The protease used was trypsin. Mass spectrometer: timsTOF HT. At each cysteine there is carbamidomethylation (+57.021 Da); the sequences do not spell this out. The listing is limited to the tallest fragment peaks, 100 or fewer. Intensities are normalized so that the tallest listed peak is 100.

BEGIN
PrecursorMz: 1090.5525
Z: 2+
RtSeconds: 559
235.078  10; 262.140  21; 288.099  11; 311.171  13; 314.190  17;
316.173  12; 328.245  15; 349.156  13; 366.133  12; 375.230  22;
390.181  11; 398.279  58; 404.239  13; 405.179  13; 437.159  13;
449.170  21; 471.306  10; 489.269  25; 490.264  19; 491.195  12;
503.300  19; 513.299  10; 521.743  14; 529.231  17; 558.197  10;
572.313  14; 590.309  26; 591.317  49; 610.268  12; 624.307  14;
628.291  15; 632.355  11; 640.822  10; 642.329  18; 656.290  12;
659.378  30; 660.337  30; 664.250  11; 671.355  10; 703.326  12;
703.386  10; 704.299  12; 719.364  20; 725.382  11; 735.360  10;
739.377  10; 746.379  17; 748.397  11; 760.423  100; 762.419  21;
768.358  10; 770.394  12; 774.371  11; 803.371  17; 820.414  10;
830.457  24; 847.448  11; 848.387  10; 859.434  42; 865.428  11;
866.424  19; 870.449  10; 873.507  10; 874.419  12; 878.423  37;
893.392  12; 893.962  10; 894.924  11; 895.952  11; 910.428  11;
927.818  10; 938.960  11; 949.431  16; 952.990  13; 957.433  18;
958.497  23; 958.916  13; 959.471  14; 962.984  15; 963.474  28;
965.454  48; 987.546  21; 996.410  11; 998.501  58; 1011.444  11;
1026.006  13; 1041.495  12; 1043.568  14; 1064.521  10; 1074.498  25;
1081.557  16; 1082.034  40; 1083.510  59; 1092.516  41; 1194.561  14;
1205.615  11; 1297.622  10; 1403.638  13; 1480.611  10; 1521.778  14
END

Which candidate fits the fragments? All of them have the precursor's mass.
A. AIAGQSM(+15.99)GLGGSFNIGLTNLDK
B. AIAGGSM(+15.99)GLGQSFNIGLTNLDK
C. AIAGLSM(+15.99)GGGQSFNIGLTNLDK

Final answer: C, AIAGLSM(+15.99)GGGQSFNIGLTNLDK. Totals of matched b and y ions: 12 for A, 12 for B and 14 for C.

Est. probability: 0.99
Labelled peaks: 262.140 y_2 | 375.230 y_3 | 405.179 internal-GLSM(+15.99) | 489.269 y_4 | 513.299 b_6 | 572.313 y_5-H2O | 590.309 y_5 | 642.329 b_7-H2O | 660.337 b_7 | 703.386 y_6 | 760.423 y_7 | 774.371 b_9 | 873.507 y_8 | 959.471 b_11 | 962.984 y_19(2+) | 987.546 y_9 | 998.501 y_20(2+) | 1081.557 p-H2O(2+) | 1082.034 p-NH3(2+) | 1403.638 b_15-NH3